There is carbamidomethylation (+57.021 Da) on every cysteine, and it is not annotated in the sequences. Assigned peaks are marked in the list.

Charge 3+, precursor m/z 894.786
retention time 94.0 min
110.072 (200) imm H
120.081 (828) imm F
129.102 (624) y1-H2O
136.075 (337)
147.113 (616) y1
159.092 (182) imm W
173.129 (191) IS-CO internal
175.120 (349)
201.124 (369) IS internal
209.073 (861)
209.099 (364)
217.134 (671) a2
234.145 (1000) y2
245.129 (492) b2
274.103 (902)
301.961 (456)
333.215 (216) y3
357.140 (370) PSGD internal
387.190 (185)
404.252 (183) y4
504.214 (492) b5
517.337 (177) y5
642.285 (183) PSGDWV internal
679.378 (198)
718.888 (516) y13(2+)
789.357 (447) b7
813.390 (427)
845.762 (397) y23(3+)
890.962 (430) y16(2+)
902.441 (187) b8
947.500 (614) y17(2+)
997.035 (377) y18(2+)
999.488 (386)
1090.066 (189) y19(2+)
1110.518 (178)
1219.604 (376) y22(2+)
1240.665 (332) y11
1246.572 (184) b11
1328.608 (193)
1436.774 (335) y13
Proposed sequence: FPSGDWVISEQPVTHQDLELAVSK
Assignment confidence: 99%
Other candidates: nothing close
PTMs: none; Calculated monoisotopic mass: 2681.3337 Da; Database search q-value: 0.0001; Measured neutral mass: 2681.336 Da

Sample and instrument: The origin of the sample is Arabidopsis thaliana. Sample details: strain: Columbia-0; genotype: wild type. Digestion protease: trypsin. The mass spectrometer used was Q Exactive HF, with HCD as the fragmentation method.